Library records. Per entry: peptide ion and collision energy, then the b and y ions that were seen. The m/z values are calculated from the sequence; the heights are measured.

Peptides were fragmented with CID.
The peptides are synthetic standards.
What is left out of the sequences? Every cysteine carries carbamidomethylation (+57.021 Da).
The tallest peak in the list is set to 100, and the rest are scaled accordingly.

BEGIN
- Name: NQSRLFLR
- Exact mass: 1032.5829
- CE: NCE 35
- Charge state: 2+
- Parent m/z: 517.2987
m/e | Rel. Int. | Annotation
175.119 | 46 | y1
243.109 | 13 | b2
288.203 | 19 | y2
300.167 | 2 | b5^2+
330.141 | 6 | b3
352.732 | 7 | y5^2+
373.701 | 3 | b6^2+
396.248 | 18 | y6^2+
430.243 | 10 | b7^2+
435.271 | 45 | y3
460.277 | 11 | y7^2+
486.242 | 79 | b4
548.355 | 49 | y4
599.326 | 13 | b5
704.457 | 4 | y5
746.394 | 40 | b6
791.489 | 7 | y6
859.478 | 100 | b7
919.547 | 1 | y7
END

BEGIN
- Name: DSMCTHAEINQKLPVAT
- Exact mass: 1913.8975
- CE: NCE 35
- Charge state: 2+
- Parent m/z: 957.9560
m/e | Rel. Int. | Annotation
334.107 | 1 | b3
387.224 | 23 | y4
466.665 | 2 | b8^2+
492.298 | 4 | y9^2+
494.137 | 1 | b4
500.308 | 6 | y5
523.208 | 3 | b9^2+
580.229 | 3 | b10^2+
592.338 | 2 | y11^2+
595.185 | 4 | b5
628.403 | 9 | y6
644.258 | 1 | b11^2+
708.306 | 4 | b12^2+
711.391 | 6 | y13^2+
732.244 | 11 | b6
764.848 | 31 | b13^2+
791.406 | 9 | y14^2+
803.281 | 16 | b7
813.374 | 12 | b14^2+
862.908 | 40 | b15^2+
870.504 | 12 | y8
898.427 | 100 | b16^2+
900.443 | 38 | y16^2+
932.324 | 22 | b8
983.588 | 8 | y9
1045.408 | 38 | b9
1112.631 | 5 | y10
1159.451 | 12 | b10
1183.668 | 8 | y11
1287.509 | 24 | b11
1320.727 | 8 | y12
1415.604 | 17 | b12
1421.775 | 1 | y13
1528.688 | 29 | b13
END

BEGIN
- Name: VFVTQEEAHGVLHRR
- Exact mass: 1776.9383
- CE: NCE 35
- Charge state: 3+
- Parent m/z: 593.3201
m/e | Rel. Int. | Annotation
175.119 | 1 | y1
247.144 | 11 | b2
291.185 | 1 | y4^2+
331.220 | 1 | y2
340.719 | 1 | y5^2+
346.213 | 3 | b3
369.230 | 1 | y6^2+
447.260 | 3 | b4
468.279 | 1 | y3
473.278 | 4 | y8^2+
521.254 | 2 | b9^2+
537.799 | 5 | y9^2+
575.319 | 13 | b5
581.363 | 10 | y4
599.299 | 1 | b11^2+
602.321 | 8 | y10^2+
666.350 | 12 | y11^2+
680.431 | 1 | y5
704.361 | 1 | b6
716.874 | 60 | y12^2+
737.453 | 1 | y6
766.408 | 100 | y13^2+
802.421 | 2 | b14^2+
833.404 | 1 | b7
839.942 | 14 | y14^2+
874.512 | 1 | y7
904.441 | 1 | b8
945.549 | 1 | y8
1041.500 | 1 | b9
1074.592 | 1 | y9
1098.521 | 1 | b10
1197.590 | 1 | b11
1203.634 | 1 | y10
END

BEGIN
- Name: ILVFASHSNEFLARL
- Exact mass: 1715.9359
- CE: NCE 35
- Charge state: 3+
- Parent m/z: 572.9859
m/e | Rel. Int. | Annotation
180.124 | 1 | y3^2+
227.175 | 8 | b2
236.666 | 1 | y4^2+
288.203 | 6 | y2
310.200 | 1 | y5^2+
326.244 | 3 | b3
359.240 | 6 | y3
428.240 | 1 | b8^2+
472.324 | 8 | y4
473.312 | 4 | b4
475.259 | 1 | y8^2+
485.261 | 2 | b9^2+
543.788 | 3 | y9^2+
544.349 | 7 | b5
549.783 | 14 | b10^2+
587.304 | 4 | y10^2+
619.393 | 8 | y5
622.823 | 10 | y11^2+
623.317 | 10 | b11^2+
631.381 | 1 | b6
679.859 | 3 | b12^2+
696.357 | 31 | y12^2+
715.377 | 2 | b13^2+
745.891 | 100 | y13^2+
748.435 | 2 | y6
768.440 | 1 | b7
793.428 | 11 | b14^2+
802.433 | 7 | y14^2+
855.472 | 1 | b8
862.478 | 1 | y7
949.510 | 1 | y8
969.515 | 1 | b9
1098.558 | 2 | b10
1244.638 | 1 | y11
1245.626 | 1 | b11
END